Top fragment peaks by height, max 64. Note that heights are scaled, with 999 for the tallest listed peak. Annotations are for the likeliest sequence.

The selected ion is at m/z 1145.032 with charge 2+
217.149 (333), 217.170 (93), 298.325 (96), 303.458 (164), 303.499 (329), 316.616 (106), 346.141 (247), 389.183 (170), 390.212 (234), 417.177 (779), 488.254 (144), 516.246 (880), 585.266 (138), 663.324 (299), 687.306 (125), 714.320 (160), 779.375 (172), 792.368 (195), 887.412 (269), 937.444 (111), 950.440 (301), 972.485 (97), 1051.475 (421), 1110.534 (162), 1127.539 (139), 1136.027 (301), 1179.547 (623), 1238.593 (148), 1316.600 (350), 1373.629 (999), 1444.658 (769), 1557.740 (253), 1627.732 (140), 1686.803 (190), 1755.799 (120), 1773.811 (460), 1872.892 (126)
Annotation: 390.212 y4; 663.324 y6 +SW; 792.368 y7 +E; 950.440 y9 +SA; 1051.475 y10 +T; 1179.547 y11 +Q; 1316.600 y12 +H; 1373.629 y13 +G; 687.306 y13^2+; 1444.658 y14 +A; 1557.740 y15 +L; 779.375 y15^2+; 1686.803 y16 +E; 1773.811 y17 +S; 887.412 y17^2+; 1872.892 y18 +V; 346.141 b3 +[Gln->pyro-Glu]-QAY; 417.177 b4 +A; 516.246 b5 +V; 1110.534 b11; 1238.593 b12 +Q; 1755.799 y17-H2O; 585.266 b6-H2O; 714.320 b7-H2O; 389.183 a4; 488.254 a5; 1136.027 precursor-H2O^2+
Leading candidate: [Gln->pyro-Glu]-QAYAVSELAGHQTSAESWGTGR (confidence 99%)
Calculated monoisotopic mass: 2288.0458 Da
Bonds covered: 14 of 21

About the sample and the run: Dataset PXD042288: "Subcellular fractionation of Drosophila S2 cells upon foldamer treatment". Sample: Drosophila melanogaster. The proteins had been digested by trypsin. Precursors were fragmented using HCD; instrument: Q Exactive HF.